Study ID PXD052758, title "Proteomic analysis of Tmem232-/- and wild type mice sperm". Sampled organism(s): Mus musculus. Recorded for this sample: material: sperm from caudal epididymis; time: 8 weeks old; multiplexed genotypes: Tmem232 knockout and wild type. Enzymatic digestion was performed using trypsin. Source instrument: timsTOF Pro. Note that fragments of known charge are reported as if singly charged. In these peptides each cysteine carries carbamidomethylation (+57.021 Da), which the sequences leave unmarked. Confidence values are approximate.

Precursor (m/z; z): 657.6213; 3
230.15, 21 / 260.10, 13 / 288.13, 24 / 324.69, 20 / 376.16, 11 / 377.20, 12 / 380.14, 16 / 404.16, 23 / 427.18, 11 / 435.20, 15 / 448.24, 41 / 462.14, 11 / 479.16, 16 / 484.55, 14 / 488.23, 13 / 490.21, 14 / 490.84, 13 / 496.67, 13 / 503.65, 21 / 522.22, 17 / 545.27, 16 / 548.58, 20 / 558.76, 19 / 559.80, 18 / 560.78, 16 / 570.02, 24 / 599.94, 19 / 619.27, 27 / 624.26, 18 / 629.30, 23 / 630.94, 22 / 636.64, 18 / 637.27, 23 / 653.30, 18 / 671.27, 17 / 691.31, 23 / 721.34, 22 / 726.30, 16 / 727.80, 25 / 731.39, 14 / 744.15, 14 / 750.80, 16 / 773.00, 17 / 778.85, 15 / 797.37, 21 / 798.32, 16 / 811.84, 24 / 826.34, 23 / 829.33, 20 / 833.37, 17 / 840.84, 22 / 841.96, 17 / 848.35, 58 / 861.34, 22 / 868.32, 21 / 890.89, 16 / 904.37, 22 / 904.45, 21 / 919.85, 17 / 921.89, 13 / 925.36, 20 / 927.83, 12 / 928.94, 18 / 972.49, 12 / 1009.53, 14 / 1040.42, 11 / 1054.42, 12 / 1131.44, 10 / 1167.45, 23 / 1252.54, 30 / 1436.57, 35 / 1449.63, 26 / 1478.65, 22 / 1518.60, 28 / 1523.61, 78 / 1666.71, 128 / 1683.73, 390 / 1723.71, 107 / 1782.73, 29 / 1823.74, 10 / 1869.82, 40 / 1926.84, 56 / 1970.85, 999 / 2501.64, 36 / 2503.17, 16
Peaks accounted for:
1970.85  precursor
1683.73  y14
1666.71  y14-NH3
1723.71  b14
1523.61  b12
448.24  y4
1869.82  y15
1449.63  y12
288.13  b2
1167.45  b9
691.31  y6
904.37  b15-NH3 2+
833.37  y14-H2O 2+
377.20  y3
Proposed peptides:
- TWYANEIHNLQDAETK plus a calcium ion in place of two protons (+37.947 Da), site not determined, 90%
Precursor neutral mass: 1969.842 Da